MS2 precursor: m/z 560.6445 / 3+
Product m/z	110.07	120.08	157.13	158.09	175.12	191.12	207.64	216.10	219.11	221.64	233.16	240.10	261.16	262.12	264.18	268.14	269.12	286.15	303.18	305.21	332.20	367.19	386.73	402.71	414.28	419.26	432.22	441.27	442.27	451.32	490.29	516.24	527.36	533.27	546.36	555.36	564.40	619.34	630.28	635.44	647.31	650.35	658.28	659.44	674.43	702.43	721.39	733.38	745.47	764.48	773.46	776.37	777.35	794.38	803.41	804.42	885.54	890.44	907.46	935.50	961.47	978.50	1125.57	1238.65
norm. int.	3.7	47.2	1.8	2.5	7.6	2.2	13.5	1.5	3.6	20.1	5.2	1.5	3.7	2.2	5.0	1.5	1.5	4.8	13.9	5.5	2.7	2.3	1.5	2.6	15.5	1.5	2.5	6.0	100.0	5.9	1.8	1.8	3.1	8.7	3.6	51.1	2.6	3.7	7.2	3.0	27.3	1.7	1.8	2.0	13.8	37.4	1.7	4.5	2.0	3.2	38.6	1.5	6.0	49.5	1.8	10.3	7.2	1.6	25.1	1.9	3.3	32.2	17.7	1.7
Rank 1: (+304.21)-HIFALFNTEQR (confidence 0.99)
Elemental formula: C71[13C]7H119N19[15N]2O20 | Monoisotopic mass: 1678.9116 Da | Mass error: +0.1 ppm | Intensity explained: 86% | Protein match: Dynamin-1 (Dnm1, P21575) | Species: Rattus norvegicus | Order not shown by the fragments: none
Fragment matches: {"imm H": 110.07, "imm F": 120.08, "y1-NH3": 158.09, "y1": 175.12, "internal FA-CO": 191.12, "internal NT": 216.10, "internal FA": 219.11, "b1^2+": 221.64, "internal IF-CO": 233.16, "internal IF": 261.16, "internal FN": 262.12, "y2-NH3": 286.15, "y2": 303.18, "cleaved tag": 305.21, "internal IFA": 332.20, "a1": 414.28, "y3": 432.22, "b1": 442.27, "y4-NH3": 516.24, "a2": 527.36, "y4": 533.27, "b2": 555.36, "y5-NH3": 630.28, "y5": 647.31, "a3": 674.43, "b3": 702.43, "a4": 745.47, "b4": 773.46, "y6-H2O": 776.37, "y6-NH3": 777.35, "y6": 794.38, "y7-NH3": 890.44, "y7": 907.46, "y8-NH3": 961.47, "y8": 978.50, "y9": 1125.57, "y10": 1238.65}

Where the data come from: Species: Rattus norvegicus. Experimental condition: material: hippocampus; time: young adult (8 weeks old at start); tmt mix: ethanol gavage and water gavage rats; fraction: 22. Enzyme used for proteolysis: trypsin. Measured on Q Exactive HF.